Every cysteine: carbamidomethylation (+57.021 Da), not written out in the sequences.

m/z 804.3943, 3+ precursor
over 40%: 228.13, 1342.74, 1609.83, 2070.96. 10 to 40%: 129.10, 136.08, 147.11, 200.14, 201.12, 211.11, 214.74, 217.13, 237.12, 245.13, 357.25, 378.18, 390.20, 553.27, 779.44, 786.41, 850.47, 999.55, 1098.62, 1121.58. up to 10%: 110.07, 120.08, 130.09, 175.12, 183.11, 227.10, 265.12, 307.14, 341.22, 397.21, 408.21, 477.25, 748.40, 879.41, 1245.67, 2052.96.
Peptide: INLPNGDMVGHTGDIEATVVACK
Conf.: 90%
Also possible: none found
PTMs: only the fixed ones
Molecular formula: C101H167N29O35S2
Calculated monoisotopic mass: 2410.1621 Da
Precursor error: -0.4 ppm
Share of listed intensity explained: 39%
Backbone bonds with an ion: 7 of 22
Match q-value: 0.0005
Protein match: phosphoglycerate mutase (2,3-diphosphoglycerate-independent) (LOC100835392, I1HST7)
Position in protein: 424-446
Measured neutral mass: 2410.161 Da
Residues whose order the peaks leave open: I1-N2, P4-E16, A17-V19
Explained peaks:
b_2	228.13
y_20	2070.96
y_1-H2O	129.10
y_1	147.11
y_3	378.18
a_2	200.14
b_2-NH3	211.11
y_4	477.25
y_2	307.14
y_20-H2O	2052.96
b_3	341.22
y_1-NH3	130.09
immonium H	110.07
y_7	748.40

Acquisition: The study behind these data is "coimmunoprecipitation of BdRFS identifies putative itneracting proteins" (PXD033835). Derived from Brachypodium distachyon. Conditions of this sample: material: leaf; health: healthy; extract: co-immunoprecipitation eluate, in-gel trypsin digest. enzyme=trypsin. Instrument used: Q Exactive HF. Fragments with a clear isotope pattern were recalculated as singly charged ions.